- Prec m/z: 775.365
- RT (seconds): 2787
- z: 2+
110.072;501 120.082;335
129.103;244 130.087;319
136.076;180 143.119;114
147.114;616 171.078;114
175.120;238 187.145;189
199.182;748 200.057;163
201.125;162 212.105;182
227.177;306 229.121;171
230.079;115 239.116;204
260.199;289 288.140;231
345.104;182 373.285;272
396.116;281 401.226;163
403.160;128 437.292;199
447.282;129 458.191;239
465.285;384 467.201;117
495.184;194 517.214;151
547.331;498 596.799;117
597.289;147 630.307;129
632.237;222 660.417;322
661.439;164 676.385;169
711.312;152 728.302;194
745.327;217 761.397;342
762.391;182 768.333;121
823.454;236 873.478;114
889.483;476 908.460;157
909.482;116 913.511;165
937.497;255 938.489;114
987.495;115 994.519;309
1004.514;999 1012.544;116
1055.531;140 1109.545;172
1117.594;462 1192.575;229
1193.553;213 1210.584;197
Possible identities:
* [Formyl]-HDDVFFPPSASFR (unlikely)
Precursor neutral mass: 1548.715 Da
Fragment ions:
175.120  y1
761.397  y7
908.460  y8
1055.531  y9
396.116  b3
495.184  b4
110.072  immonium H
120.082  immonium F

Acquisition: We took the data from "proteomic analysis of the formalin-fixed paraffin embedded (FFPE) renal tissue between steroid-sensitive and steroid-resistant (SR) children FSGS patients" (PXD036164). Source organism: Homo sapiens. The sample: material: kidney biopsy, formalin-fixed paraffin-embedded; clinical group: focal segmental glomerulosclerosis (children). Protein cleavage by trypsin. The peptide ions were fragmented by HCD; the mass spectrometer was Q Exactive HF.